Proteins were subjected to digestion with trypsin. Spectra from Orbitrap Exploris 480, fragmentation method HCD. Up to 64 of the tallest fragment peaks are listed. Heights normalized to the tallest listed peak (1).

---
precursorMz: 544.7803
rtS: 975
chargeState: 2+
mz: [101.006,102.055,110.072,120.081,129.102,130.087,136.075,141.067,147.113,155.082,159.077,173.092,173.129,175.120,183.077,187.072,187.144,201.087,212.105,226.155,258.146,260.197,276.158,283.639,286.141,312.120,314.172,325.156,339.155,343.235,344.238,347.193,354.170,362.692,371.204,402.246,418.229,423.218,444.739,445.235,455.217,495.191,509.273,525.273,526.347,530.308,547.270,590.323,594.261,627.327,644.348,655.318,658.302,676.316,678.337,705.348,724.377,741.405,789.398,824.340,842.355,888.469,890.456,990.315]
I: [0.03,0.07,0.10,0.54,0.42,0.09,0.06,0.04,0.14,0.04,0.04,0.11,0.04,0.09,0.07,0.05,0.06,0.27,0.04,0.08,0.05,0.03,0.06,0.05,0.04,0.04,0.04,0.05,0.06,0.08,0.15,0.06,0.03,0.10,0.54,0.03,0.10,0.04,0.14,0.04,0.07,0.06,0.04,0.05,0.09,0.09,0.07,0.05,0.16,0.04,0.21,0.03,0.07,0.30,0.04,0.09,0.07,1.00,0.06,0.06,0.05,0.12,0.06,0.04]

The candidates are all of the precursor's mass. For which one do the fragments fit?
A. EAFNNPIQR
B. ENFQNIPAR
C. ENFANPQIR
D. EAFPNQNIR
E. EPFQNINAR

D, i.e. EAFPNQNIR. Matched b and y ions: 6 for A, 1 for B, 1 for C, 9 for D and 1 for E.

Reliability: 99%
Identified fragments:
- y6, 741.405
- y6++, 371.204
- imm F, 120.081
- b2, 201.087
- y5, 644.348
- y7++, 444.739
- y7, 888.469
- a2, 173.092
- y6-NH3++, 362.692
- y4, 530.308
- y1, 175.120
- b2-H2O, 183.077
- y6-NH3, 724.377
- a1, 102.055
- internal PN, 212.105
- y5-NH3, 627.327
- y3, 402.246
Likely also present: ADGHNVM(+15.99)TIEEAAEK (3+, m/z 544.25): y1 147.113, b2 187.072, y2 276.158, y3 347.193, y4 418.229, y5 547.270, b6 594.261, y6 676.316, y7 789.398